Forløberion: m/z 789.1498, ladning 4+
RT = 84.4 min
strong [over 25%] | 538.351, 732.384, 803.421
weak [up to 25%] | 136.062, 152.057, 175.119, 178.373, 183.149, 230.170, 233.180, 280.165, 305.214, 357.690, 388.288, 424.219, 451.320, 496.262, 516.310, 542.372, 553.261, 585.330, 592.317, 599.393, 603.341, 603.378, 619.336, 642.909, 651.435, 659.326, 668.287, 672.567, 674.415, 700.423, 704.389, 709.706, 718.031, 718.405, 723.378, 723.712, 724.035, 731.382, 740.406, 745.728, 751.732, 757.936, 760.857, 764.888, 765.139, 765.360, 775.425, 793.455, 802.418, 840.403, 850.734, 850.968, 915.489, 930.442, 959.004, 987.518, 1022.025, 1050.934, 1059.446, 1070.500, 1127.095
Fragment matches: y(1) +K[+304.2071] at 451.320, y(2) +S at 538.351, y(3) +L at 651.435, y(4)++ +K[+304.2071] at 542.372, y(5)++ +N at 599.393, y(6)++ +S at 642.909, y(7)++ +D at 700.423, y(8)++ +D at 757.936, y(9)++ +A at 793.455, y(10)++ +D at 850.968, y(11)++ +E at 915.489, y(12)++ +S at 959.004, y(13)++ +G at 987.518, b(2) +[+304.2071]-PN at 516.310, b(3) +S at 603.341, b(4) +E at 732.384, b(5) +A at 803.421, y(14)-H3PO4++ at 1022.025, y(16)-H3PO4++ at 1127.095, b(3)-H2O at 585.330, a(4) at 704.389, a(5) at 775.425, whole tag at 305.214
Best candidate: [+304.2071]-PNSEAPLS[+79.9663]GSEDADDSNK[+304.2071]LSK[+304.2071], probability 95%; alternatively [+304.2071]-PNSEAPLSGS[+79.9663]EDADDSNK[+304.2071]LSK[+304.2071], probability 5%
The doubt is over which residue is modified.
PTMs: a TMTpro tag on the N-terminus, phosphorylation on S8, a TMTpro tag on K18 and a TMTpro tag on K21
Molecular formula: C111[13C]21H217N28[15N]6O51P
Precursor error: +0.2 ppm
Explained intensity: 56%
Bond coverage: 17 of 20
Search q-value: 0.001
Source protein: Eukaryotic translation initiation factor 5B (Eif5b, Q05D44)
Protein's organism: Mus musculus
Precursor neutral mass: 3152.570 Da

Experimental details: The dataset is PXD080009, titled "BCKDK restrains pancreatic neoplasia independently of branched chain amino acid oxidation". Sample origin: Mus musculus. Mouse pancreas tissue from a KRAS G12D PanIN model was analysed to study the role of BCKDK and BCKDH complex loss in pancreatic neoplasia. Phosphopeptides were enriched and quantified with TMT 16-plex labelling. Conditions of this sample: material: pancreas tissue; extract: phosphopeptide enrichment (Fe-NTA). Protein cleavage by trypsin. Data were collected with HCD fragmentation on Orbitrap Fusion Lumos.